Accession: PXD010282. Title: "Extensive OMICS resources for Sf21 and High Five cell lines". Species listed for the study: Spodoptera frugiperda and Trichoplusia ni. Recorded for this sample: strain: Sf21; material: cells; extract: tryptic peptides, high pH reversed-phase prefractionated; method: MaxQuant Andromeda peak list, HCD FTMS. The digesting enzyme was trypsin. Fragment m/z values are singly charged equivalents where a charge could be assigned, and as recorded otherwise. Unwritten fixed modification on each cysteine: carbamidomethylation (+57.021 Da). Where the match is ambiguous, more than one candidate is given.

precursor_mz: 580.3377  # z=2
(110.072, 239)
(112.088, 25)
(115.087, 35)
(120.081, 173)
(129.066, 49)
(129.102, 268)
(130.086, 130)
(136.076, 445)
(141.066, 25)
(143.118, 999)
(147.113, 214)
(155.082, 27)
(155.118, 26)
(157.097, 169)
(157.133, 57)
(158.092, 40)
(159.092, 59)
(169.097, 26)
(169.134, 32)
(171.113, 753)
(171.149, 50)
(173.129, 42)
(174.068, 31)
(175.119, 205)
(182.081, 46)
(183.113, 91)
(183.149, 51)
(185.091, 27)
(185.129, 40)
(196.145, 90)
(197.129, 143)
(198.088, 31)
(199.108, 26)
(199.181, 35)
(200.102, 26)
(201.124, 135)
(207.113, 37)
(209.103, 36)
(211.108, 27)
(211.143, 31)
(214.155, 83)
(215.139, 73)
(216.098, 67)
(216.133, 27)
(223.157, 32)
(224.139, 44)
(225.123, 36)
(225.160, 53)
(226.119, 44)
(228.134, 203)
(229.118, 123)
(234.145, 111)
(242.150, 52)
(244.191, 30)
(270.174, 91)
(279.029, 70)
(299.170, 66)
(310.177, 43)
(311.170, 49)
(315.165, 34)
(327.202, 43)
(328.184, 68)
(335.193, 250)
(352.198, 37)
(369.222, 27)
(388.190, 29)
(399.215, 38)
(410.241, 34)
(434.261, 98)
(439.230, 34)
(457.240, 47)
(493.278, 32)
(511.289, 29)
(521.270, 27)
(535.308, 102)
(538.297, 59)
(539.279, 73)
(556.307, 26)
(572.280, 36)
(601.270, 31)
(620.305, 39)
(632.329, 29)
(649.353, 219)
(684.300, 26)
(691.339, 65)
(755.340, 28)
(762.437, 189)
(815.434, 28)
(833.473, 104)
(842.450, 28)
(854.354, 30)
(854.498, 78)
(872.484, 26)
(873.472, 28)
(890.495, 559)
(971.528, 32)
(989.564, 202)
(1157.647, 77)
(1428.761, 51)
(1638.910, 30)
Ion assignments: 147.113 is y1 +K, 234.145 is y2 +S, 335.193 is y3 +T, 434.261 is y4 +V, 535.308 is y5 +T, 649.353 is y6 +N, 762.437 is y7 +L, 833.473 is y8 +A, 890.495 is y9 +G, 989.564 is y10 +V, 171.113 is b2 +AV, 327.202 is b4 +VG, 129.102 is y1-H2O, 130.086 is y1-NH3, 216.133 is y2-H2O, 632.329 is y6-NH3, 872.484 is y9-H2O, 873.472 is y9-NH3, 143.118 is a2, 129.066 is int(GA), 157.097 is int(VG), 157.133 is int(AL-CO), 173.129 is int(TV-CO), 183.113 is int(TV-H2O), 185.129 is int(AL), 198.088 is int(NT-H2O), 201.124 is int(TV), 216.098 is int(NT), 228.134 is int(LN), 242.150 is int(GAL), 299.170 is int(ALN), 315.165 is int(NTV)
Rank 1: AVVGALNTVTSK
Match confidence: confident, 99%
Other contenders: none
PTMs: none
Chemical formula: C50H90N14O17
Error: +0.0 ppm
Matched intensity: 58%
Bond coverage: 10 of 11
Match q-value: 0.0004
Protein: WASH complex subunit 4 (LOC118281594, A0A9R0EB23)
Residues the ladder does not order: A1-V2